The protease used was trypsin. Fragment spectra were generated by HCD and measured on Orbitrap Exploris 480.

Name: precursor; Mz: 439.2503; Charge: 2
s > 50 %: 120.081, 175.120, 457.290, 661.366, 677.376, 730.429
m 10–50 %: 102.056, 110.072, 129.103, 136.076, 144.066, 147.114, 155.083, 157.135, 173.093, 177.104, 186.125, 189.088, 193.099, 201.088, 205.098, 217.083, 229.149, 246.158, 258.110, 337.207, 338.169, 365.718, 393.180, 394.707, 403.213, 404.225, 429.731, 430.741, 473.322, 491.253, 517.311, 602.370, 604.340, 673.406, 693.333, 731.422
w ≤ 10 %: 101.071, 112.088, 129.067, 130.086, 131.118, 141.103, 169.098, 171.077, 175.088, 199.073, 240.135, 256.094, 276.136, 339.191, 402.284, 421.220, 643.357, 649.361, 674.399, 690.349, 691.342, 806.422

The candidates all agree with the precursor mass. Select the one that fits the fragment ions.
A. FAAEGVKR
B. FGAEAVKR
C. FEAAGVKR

Answer B: FGAEAVKR.

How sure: 99%
Peaks accounted for:
y(1)+	175.120
y(3)+	402.284
y(4)+	473.322
y(5)+	602.370
y(6)+	673.406
y(6)++	337.207
y(7)+	730.429
y(7)++	365.718
b(2)+	205.098
b(3)+	276.136
a(2)+	177.104
parent-NH3++	430.741
int. GAE	258.110
Imm-E	102.056
Imm-R-NH3	112.088
Imm-F	120.081